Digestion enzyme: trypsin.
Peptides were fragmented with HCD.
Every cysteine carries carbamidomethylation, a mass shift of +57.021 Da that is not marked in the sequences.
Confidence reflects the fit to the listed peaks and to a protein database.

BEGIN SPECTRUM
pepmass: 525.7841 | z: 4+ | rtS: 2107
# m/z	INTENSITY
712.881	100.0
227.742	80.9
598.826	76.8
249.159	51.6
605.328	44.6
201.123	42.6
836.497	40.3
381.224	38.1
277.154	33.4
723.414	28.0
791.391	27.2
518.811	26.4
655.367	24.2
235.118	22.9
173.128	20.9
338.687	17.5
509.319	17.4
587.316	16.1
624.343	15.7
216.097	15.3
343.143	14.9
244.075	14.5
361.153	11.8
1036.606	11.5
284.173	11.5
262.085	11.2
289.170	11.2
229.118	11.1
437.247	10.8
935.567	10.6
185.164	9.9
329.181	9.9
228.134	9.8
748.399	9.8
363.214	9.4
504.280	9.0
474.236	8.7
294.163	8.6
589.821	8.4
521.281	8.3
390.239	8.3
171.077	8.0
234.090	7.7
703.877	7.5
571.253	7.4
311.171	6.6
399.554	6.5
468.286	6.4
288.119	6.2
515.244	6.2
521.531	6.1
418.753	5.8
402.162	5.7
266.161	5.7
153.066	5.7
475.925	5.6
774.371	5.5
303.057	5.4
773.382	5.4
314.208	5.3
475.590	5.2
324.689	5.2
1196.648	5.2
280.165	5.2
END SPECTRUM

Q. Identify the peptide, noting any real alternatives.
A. YIINTADICTVIVDKPHK - 0.99

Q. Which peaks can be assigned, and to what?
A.
* 173.128 = int. TV-CO
* 201.123 = int. TV
* 216.097 = int. NT
* 228.134 = int. IN
* 229.118 = int. DI
* 234.090 = int. CT-CO
* 235.118 = int. PH
* 244.075 = int. CT-H2O
* 249.159 = a2
* 262.085 = int. CT
* 266.161 = y2-H2O
* 277.154 = b2
* 284.173 = y2
* 288.119 = int. TAD
* 311.171 = int. INT-H2O
* 314.208 = int. TVI
* 329.181 = int. INT
* 343.143 = int. CTV-H2O
* 361.153 = int. CTV
* 363.214 = y3-H2O
* 381.224 = y3
* 390.239 = b3
* 399.554 = y10^3
* 402.162 = int. NTAD
* 418.753 = y7^2
* 437.247 = y11^3
* 468.286 = y8^2
* 474.236 = int. ICTV
* 475.590 = y12^3
* 475.925 = y12^3 iso1
* 504.280 = b4
* 509.319 = y4
* 518.811 = y9^2
* 521.281 = precursor-H2O^4
* 521.531 = precursor-NH3^4
* 587.316 = b5-H2O
* 589.821 = y10-H2O^2
* 598.826 = y10^2
* 605.328 = b5
* 624.343 = y5
* 655.367 = y11^2
* 703.877 = y12-H2O^2
* 712.881 = y12^2
* 723.414 = y6
* 748.399 = y13^2
* 773.382 = b7-H2O
* 774.371 = b7-NH3
* 791.391 = b7
* 836.497 = y7
* 935.567 = y8
* 1036.606 = y9
* 1196.648 = y10

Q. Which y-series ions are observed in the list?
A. y2, y3, y4, y5, y6, y7, y8, y9, y10, y11, y12 and y13.

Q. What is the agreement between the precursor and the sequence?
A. That is an error of -0.6 ppm, since the calculated m/z is 525.7844.